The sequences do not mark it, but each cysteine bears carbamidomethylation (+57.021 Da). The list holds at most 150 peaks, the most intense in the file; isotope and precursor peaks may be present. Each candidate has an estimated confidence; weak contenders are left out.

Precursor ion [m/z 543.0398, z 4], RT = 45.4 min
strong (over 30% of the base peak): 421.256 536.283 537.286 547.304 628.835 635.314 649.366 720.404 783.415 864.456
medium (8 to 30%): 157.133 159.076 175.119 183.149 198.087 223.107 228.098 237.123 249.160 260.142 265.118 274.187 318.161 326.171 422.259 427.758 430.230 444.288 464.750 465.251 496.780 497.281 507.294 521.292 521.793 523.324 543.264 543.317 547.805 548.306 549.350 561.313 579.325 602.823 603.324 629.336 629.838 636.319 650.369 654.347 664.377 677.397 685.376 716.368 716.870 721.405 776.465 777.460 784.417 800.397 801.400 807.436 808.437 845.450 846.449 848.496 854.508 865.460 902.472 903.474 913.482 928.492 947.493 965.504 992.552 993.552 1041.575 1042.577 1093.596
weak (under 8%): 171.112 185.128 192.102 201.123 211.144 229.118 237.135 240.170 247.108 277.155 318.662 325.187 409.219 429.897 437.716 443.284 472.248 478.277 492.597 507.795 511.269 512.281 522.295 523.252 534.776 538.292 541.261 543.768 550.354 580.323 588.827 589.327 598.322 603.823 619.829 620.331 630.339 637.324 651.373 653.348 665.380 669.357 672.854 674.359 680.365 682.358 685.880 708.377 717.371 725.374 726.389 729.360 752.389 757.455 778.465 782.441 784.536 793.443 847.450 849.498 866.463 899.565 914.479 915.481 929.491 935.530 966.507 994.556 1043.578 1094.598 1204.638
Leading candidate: KMKPLDGSALYTGSALDFVR (99%)
Calculated mass: 2168.1300 Da | Precursor mass error: +0.1 ppm | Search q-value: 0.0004 | Protein match: Collagen alpha-3(VI) chain (COL6A3, P12111) | Residues: 514-533 | Protein's organism: Homo sapiens | Order not fixed by the main ion series: K1-M2, K3-A9
Labelled peaks: 175.119 (y1), 260.142 (b2), 274.187 (y2), 325.187 (y5 2+), 326.171 (internal-PLD), 421.256 (y3), 422.259 (y3 iso1), 464.750 (b9 2+), 465.251 (b9 2+ iso1), 512.281 (b10-H2O 2+), 521.292 (b10 2+), 521.793 (b10 2+ iso1), 522.295 (b10 2+ iso2), 536.283 (y4), 537.286 (y4 iso1), 538.292 (y4 iso2), 541.261 (internal-PLDGSA), 602.823 (b11 2+), 603.324 (b11 2+ iso1), 603.823 (b11 2+ iso2), 649.366 (y5), 650.369 (y5 iso1), 651.373 (y5 iso2), 653.348 (b12 2+), 672.854 (b13-H2O 2+), 716.368 (b14-H2O 2+), 716.870 (b14-H2O 2+ iso1), 717.371 (b14-H2O 2+ iso2), 720.404 (y6), 721.405 (y6 iso1), 725.374 (b14 2+), 807.436 (y7), 808.437 (y7 iso1), 846.449 (y8-H2O), 847.450 (y8-H2O iso1), 864.456 (y8), 865.460 (y8 iso1), 866.463 (y8 iso2), 928.492 (b9), 929.491 (b9 iso1), 947.493 (y9-H2O), 965.504 (y9), 966.507 (y9 iso1), 1041.575 (b10), 1042.577 (b10 iso1), 1043.578 (b10 iso2), 1204.638 (b11)

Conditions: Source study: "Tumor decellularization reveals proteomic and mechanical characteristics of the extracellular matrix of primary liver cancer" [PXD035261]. Sample from Homo sapiens. For digestion, trypsin was used. MS/MS on Orbitrap Fusion Lumos, fragmentation by HCD.